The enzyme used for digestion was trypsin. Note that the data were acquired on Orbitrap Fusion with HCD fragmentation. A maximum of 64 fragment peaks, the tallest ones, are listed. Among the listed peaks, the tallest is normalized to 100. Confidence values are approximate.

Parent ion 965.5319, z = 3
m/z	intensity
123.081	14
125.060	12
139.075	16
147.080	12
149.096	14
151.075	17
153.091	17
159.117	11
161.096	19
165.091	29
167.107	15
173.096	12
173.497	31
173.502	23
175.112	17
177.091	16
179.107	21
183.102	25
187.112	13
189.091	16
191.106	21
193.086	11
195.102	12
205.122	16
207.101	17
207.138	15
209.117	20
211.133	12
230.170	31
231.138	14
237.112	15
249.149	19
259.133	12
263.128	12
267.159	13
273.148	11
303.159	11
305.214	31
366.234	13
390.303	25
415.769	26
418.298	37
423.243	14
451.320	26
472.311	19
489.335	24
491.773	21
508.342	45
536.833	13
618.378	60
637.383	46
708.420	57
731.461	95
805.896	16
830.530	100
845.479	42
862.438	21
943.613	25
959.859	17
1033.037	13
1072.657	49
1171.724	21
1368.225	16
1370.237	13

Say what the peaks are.
451.320 is y_1 +K[TMTpro] | 508.342 is y_2 +G | 637.383 is y_3 +E | 708.420 is y_4 +A | 845.479 is y_5 +H | 423.243 is y_5++ | 491.773 is y_6++ +H | 805.896 is y_11++ | 862.438 is y_12++ +L | 1033.037 is y_15++ +IEV | 418.298 is b_1 +[TMTpro]-L | 489.335 is b_2 +A | 618.378 is b_3 +E | 731.461 is b_4 +L | 830.530 is b_5 +V | 943.613 is b_6 +I | 1072.657 is b_7 +E | 1171.724 is b_8 +V | 390.303 is a_1 | 959.859 is p-NH3+++ | 305.214 is cleaved tag

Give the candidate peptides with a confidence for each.
1. [TMTpro]-LAELVIEVLQQNEEHHAEGK[TMTpro], probability 99%

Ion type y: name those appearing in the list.
y1, y2, y3, y4, y5, y6, y11, y12 and y15.

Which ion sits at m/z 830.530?
The ion at m/z 830.530 is b_5, corresponding to the first 5 residues (LAELV), charge 1+.

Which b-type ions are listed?
b1, b2, b3, b4, b5, b6, b7 and b8.

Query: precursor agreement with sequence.
Compared with the calculated m/z (965.5338), the error amounts to -1.9 ppm.